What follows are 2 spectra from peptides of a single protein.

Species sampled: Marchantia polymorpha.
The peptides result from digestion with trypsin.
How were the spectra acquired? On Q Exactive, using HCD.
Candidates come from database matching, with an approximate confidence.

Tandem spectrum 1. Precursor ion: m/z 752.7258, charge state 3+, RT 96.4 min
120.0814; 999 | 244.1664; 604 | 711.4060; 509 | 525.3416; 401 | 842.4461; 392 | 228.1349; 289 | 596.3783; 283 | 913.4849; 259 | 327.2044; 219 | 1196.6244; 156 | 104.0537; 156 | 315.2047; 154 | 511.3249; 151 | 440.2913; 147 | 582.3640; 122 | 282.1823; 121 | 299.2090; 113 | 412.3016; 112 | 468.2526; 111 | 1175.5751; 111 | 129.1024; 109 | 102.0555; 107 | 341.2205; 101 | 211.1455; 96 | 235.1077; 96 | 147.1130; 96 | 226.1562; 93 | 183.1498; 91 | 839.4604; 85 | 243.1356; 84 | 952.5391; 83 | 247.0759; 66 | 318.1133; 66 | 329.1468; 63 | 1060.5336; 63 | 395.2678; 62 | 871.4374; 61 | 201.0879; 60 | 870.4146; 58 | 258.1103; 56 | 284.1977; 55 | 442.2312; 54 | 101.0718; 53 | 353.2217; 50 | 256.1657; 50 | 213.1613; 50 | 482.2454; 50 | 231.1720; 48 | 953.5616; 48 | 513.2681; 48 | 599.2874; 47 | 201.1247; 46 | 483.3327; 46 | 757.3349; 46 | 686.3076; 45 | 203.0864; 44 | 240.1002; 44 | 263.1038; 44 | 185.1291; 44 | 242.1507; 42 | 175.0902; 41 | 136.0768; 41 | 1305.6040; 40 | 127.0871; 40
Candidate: AGVVLAAEQLEDFAMDAPLAPK
Match probability: 99%
Matched peaks:
147.1130: y1
244.1664: y2
315.2047: y3
525.3416: y5
596.3783: y6
842.4461: y8
913.4849: y9
1175.5751: y11
228.1349: b3
327.2044: b4
440.2913: b5
511.3249: b6
582.3640: b7
711.4060: b8
839.4604: b9
952.5391: b10
1196.6244: b12
129.1024: y1-H2O
226.1562: y2-H2O
101.0718: a2
299.2090: a4
483.3327: a6
175.0902: int AM-CO
183.1498: int PL-CO
185.1291: int LA
201.0879: int AE
203.0864: int AM
211.1455: int PL
213.1613: int VL
235.1077: int DF-CO
240.1002: int EQ-H2O
242.1507: int QL
243.1356: int LE
247.0759: int MD
256.1657: int GVV
258.1103: int EQ
263.1038: int DF
282.1823: int APL
284.1977: int VLA
318.1133: int AMD
329.1468: int AEQ
353.2217: int APLA
442.2312: int AEQL
102.0555: E immonium
104.0537: M immonium
120.0814: F immonium

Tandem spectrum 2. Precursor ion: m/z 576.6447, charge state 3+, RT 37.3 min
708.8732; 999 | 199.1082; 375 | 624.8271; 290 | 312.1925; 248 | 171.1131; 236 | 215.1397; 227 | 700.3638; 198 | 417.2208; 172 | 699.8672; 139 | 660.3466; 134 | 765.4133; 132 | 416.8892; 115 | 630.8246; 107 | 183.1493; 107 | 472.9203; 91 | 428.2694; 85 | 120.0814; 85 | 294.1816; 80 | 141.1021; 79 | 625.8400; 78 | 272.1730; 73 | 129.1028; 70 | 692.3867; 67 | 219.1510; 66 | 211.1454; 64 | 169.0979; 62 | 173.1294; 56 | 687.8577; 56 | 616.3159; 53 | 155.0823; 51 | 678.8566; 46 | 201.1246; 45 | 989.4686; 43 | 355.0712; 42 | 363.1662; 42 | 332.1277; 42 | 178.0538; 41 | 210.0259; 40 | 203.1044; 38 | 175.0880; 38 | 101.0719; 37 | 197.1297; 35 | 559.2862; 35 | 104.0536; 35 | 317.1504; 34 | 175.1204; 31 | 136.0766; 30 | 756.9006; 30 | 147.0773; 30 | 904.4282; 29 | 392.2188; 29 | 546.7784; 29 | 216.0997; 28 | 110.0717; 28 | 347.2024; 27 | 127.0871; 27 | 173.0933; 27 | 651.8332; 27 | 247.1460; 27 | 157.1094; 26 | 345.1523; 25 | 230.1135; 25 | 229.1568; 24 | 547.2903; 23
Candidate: TPLPAPPPEREDRPR
Match probability: 99%
Matched peaks:
175.1204: y1
272.1730: y2
428.2694: y3
624.8271: y10^2
660.3466: y11^2
708.8732: y12^2
472.9203: y12^3
765.4133: y13^2
199.1082: b2
312.1925: b3
157.1094: y1-H2O
616.3159: y10-NH3^2
651.8332: y11-NH3^2
699.8672: y12-H2O^2
700.3638: y12-NH3^2
756.9006: y13-NH3^2
294.1816: b3-H2O
171.1131: a2
141.1021: int PA-CO
169.0979: int PA
183.1493: int PL-CO
211.1454: int PL

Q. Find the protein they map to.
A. MI domain-containing protein (AXG93_960s1220, A0A176VG49).

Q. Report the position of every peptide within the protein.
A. TPLPAPPPEREDRPR (164-178), AGVVLAAEQLEDFAMDAPLAPK (753-774).

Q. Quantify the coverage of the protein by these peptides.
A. 4% of the sequence (37 out of 890 residues).